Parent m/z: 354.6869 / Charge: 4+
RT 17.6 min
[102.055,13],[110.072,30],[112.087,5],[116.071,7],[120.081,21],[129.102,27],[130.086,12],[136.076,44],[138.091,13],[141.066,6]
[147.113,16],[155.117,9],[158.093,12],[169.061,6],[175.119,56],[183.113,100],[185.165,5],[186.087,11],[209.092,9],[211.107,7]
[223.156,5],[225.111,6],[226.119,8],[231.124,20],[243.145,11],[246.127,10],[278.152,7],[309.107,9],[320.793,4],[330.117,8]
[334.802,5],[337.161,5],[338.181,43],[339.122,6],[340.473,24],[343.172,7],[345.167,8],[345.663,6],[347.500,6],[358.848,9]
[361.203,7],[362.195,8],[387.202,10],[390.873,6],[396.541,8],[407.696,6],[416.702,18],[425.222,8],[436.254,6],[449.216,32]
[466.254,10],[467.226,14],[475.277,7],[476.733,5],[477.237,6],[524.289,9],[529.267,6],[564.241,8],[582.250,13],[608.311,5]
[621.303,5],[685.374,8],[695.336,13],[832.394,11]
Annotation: 175.119: y1, 338.181: y2, 467.226: y3, 582.250: y4, 695.336: y5, 832.394: y6, 416.702: y6^2, 358.848: y8^3, 396.541: y9^3, 361.203: b6^2, 621.303: b10^2, 158.093: y1-NH3, 449.216: y3-H2O, 225.111: y3-H2O^2, 564.241: y4-H2O, 407.696: y6-H2O^2, 211.107: b2-H2O, 466.254: b8-H2O^2, 102.055: a1, 243.145: NK internal, 110.072: Imm-H, 112.087: Imm-R-NH3, 136.076: Imm-Y
Sequence: EVLNKHIDEYR
Certainty: secure, 99%
Other contenders: none close
Mods: none; Calculated mass: 1414.7205 Da; Intensity explained: 45%; Bond coverage: 8 of 10; Observed mass: 1414.718 Da

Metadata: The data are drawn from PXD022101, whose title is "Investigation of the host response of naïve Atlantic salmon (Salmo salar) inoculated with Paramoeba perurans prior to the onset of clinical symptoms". Sample: Salmo salar. Sample conditions: material: blood serum. Cleaved with trypsin. The instrument in this experiment was Q Exactive; ions were fragmented by HCD.